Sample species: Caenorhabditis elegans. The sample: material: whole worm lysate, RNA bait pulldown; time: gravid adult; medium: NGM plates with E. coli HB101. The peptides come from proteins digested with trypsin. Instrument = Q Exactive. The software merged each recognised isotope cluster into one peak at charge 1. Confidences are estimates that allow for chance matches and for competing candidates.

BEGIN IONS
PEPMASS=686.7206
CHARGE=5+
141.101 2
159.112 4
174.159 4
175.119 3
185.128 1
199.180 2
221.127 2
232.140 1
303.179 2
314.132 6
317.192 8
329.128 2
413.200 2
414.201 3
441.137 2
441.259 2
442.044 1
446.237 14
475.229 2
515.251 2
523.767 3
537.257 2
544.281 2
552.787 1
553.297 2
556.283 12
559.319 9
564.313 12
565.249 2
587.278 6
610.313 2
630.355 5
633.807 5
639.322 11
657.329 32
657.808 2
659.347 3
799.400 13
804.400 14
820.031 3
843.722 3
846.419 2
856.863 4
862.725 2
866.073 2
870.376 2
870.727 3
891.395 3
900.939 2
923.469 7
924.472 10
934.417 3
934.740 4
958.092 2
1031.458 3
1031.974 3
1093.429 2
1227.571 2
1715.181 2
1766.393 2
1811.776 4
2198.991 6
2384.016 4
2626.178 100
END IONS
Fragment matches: 175.119 y(1); 185.128 internal AL; 317.192 y(3); 329.128 internal PAC[+57.0215]; 441.259 b(4); 446.237 y(4); 556.283 b(5); 559.319 y(5); 630.355 y(6); 639.322 b(6)-H2O; 657.329 b(6); 799.400 y(14)^2; 804.400 b(7); 820.031 y(21)^3; 843.722 y(22)^3; 846.419 y(8); 1031.458 y(18)^2; 2198.991 y(19); 2384.016 b(20); 2626.178 y(23)
Top hit: RANVDTFPAC[+57.0215]VHMMSN[+0.9840]EREHLSSEALEAAR
Reliability: 0.98
Error: +0.2 ppm; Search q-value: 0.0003; Protein's organism: Caenorhabditis elegans; Precursor neutral mass: 3428.567 Da